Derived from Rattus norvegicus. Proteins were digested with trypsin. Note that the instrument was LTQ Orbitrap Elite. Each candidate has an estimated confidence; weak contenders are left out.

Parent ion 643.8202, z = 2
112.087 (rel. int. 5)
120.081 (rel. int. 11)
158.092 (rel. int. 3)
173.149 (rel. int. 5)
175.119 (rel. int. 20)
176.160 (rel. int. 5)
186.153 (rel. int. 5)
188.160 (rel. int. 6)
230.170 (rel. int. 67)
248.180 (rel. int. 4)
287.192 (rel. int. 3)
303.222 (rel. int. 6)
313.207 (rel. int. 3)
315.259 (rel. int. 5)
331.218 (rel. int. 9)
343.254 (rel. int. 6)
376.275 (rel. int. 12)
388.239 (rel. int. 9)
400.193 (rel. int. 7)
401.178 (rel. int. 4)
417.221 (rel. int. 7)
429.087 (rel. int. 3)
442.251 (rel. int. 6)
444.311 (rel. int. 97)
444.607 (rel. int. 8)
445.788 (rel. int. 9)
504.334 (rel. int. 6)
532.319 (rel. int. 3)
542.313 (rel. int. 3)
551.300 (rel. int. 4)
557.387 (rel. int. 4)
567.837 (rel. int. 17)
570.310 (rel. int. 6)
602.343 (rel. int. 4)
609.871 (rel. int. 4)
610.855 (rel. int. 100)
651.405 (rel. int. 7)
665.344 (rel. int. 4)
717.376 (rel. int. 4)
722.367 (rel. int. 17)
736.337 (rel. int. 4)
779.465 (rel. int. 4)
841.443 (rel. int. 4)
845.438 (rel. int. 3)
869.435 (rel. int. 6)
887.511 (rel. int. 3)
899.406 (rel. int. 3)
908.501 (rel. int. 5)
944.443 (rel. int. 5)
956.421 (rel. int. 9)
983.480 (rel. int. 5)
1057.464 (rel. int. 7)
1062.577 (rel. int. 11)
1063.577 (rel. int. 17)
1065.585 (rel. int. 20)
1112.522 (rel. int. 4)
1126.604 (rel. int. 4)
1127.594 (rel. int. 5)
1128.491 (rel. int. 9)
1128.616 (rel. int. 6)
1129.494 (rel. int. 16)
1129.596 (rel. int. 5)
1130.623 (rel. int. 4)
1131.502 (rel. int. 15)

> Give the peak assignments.
| m/z | ion |
|---|---|
| 175.119 | y1 |
| 736.337 | y7 |
| 899.406 | y8 |
| 956.421 | y9 |
| 331.218 | b1 |
| 388.239 | b2 |
| 551.300 | b3 |
| 665.344 | b5 |
| 722.367 | b6 |
| 869.435 | b7 |
| 983.480 | b8 |
| 1112.522 | b9 |
| 158.092 | y1-NH3 |
| 400.193 | y3-H2O |
| 401.178 | y3-NH3 |
| 303.222 | a1 |
| 841.443 | a7 |
| 112.087 | immonium R-NH3 |
| 120.081 | immonium F |
| 230.170 | tag ion |

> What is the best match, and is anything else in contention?
[+229.1629]-TGYGGGFNER (99%)

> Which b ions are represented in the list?
b1, b2, b3, b5, b6, b7, b8 and b9.